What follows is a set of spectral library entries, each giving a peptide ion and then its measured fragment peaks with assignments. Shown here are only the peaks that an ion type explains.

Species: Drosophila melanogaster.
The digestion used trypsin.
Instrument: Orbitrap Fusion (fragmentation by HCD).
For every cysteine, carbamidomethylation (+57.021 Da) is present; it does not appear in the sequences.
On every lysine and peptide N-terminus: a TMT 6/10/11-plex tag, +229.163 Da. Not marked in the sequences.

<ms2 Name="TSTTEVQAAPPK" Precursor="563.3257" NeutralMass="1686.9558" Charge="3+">
<peaks>
<p mz="172.108" intensity="2" label="int QA-CO"/>
<p mz="200.103" intensity="4" label="int QA"/>
<p mz="213.087" intensity="2" label="int TE-H2O"/>
<p mz="228.134" intensity="7" label="int VQ"/>
<p mz="230.170" intensity="14" label="tag ion"/>
<p mz="231.097" intensity="1" label="int TE"/>
<p mz="237.167" intensity="8" label="y2++"/>
<p mz="271.140" intensity="2" label="int QAA"/>
<p mz="285.694" intensity="21" label="y3++"/>
<p mz="299.171" intensity="1" label="int VQA"/>
<p mz="331.218" intensity="3" label="b1"/>
<p mz="376.275" intensity="44" label="y1"/>
<p mz="418.249" intensity="3" label="b2"/>
<p mz="473.328" intensity="58" label="y2"/>
<p mz="491.301" intensity="1" label="a3"/>
<p mz="501.287" intensity="3" label="b3-H2O"/>
<p mz="519.297" intensity="10" label="b3"/>
<p mz="552.370" intensity="3" label="y3-H2O"/>
<p mz="570.381" intensity="52" label="y3"/>
<p mz="592.350" intensity="2" label="a4"/>
<p mz="602.334" intensity="12" label="b4-H2O"/>
<p mz="620.345" intensity="16" label="b4"/>
<p mz="641.418" intensity="7" label="y4"/>
<p mz="712.455" intensity="3" label="y5"/>
<p mz="721.392" intensity="13" label="a5"/>
<p mz="731.377" intensity="8" label="b5-H2O"/>
<p mz="749.387" intensity="100" label="b5"/>
<p mz="820.461" intensity="5" label="a6"/>
<p mz="830.446" intensity="2" label="b6-H2O"/>
<p mz="848.455" intensity="27" label="b6"/>
<p mz="948.519" intensity="2" label="a7"/>
<p mz="976.514" intensity="8" label="b7"/>
<p mz="1047.552" intensity="3" label="b8"/>
</peaks>
</ms2>
Assignment confidence: confident, 99%

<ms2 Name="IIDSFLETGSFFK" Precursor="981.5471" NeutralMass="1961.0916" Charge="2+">
<peaks>
<p mz="120.081" intensity="15" label="imm. F"/>
<p mz="230.170" intensity="100" label="tag ion"/>
<p mz="315.259" intensity="31" label="a1"/>
<p mz="343.254" intensity="36" label="b1"/>
<p mz="376.275" intensity="24" label="y1"/>
<p mz="456.338" intensity="21" label="b2"/>
<p mz="523.345" intensity="18" label="y2"/>
<p mz="571.366" intensity="38" label="b3"/>
<p mz="658.398" intensity="22" label="b4"/>
<p mz="757.446" intensity="10" label="y4"/>
<p mz="777.472" intensity="12" label="a5"/>
<p mz="805.464" intensity="14" label="b5"/>
<p mz="814.468" intensity="10" label="y5"/>
<p mz="915.510" intensity="7" label="y6"/>
<p mz="918.549" intensity="12" label="b6"/>
<p mz="1044.555" intensity="9" label="y7"/>
<p mz="1047.592" intensity="10" label="b7"/>
<p mz="1391.749" intensity="8" label="y10"/>
<p mz="1392.744" intensity="13" label="y10 13C"/>
</peaks>
</ms2>
Assignment confidence: probable, 90%